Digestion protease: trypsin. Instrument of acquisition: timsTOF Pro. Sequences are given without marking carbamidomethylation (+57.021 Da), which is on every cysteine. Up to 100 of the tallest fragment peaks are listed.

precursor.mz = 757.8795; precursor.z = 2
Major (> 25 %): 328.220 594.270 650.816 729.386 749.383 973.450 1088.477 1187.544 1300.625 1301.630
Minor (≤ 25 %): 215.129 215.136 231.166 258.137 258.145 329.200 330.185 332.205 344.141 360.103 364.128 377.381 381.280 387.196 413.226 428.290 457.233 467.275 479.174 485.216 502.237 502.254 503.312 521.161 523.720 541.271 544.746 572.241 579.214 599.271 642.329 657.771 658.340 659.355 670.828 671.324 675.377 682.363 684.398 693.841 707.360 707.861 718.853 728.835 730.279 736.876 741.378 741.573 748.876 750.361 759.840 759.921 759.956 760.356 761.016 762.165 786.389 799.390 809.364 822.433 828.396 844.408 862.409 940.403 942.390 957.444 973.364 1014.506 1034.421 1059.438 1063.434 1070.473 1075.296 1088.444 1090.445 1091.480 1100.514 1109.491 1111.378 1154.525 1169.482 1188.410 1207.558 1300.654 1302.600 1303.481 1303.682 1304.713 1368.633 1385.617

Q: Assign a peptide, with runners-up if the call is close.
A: {"TILVDEDARPEEK": "99%"}

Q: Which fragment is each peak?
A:
215.136: b(2)
258.145: y(2)-H2O
328.220: b(3)
344.141: internal VDE
360.103: internal DED
485.216: y(4)-NH3
502.254: y(4)
544.746: y(9)^2
594.270: y(10)^2
650.816: y(11)^2
658.340: y(5)
707.360: y(12)^2
729.386: y(6)
748.876: precursor-H2O^2
786.389: b(7)
844.408: y(7)
973.450: y(8)
1070.473: y(9)-H2O
1088.477: y(9)
1187.544: y(10)
1300.625: y(11)
1301.630: y(11) M+1
1368.633: b(12)

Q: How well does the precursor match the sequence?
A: We calculate m/z 757.8885, so the error is -11.8 ppm.

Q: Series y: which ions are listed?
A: y4, y5, y6, y7, y8, y9, y10, y11 and y12.

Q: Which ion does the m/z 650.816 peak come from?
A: The signal at m/z 650.816 corresponds to y(11)^2, namely the last 11 residues (LVDEDARPEEK), charge 2+.

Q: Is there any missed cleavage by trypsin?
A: There are none.